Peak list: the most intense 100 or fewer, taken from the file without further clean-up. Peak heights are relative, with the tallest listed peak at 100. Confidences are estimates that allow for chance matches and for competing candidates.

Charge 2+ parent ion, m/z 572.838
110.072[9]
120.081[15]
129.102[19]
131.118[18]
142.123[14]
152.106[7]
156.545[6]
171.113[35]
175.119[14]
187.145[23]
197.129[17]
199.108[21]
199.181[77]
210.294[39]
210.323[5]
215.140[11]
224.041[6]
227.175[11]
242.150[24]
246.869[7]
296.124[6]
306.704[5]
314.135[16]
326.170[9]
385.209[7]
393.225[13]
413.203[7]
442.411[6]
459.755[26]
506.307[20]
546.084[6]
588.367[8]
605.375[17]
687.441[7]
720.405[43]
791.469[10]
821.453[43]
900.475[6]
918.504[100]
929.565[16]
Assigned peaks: 175.119 = y1 +R | 393.225 = y3 +AF | 506.307 = y4 +I | 605.375 = y5 +V | 720.405 = y6 +D | 821.453 = y7 +T | 918.504 = y8 +P | 459.755 = y8 2+ | 227.175 = b2 +II | 199.181 = a2 | 171.113 = int PT-CO | 199.108 = int PT | 296.124 = int PTD-H2O | 314.135 = int PTD | 413.203 = int PTDV | 120.081 = imm F
Putative peptide: IIPTDVIAFR
Certainty: uncertain, 50%
Other candidates: IIPTDVLAFR [uncertain, 50%]
The I/L forms fit the peaks equally well.

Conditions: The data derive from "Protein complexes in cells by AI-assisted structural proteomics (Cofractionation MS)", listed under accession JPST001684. Species sampled: Bacillus subtilis subsp. subtilis str. 168. Conditions of this sample: strain: 168. The proteins had been digested by trypsin. Mass spectrometer: Q Exactive.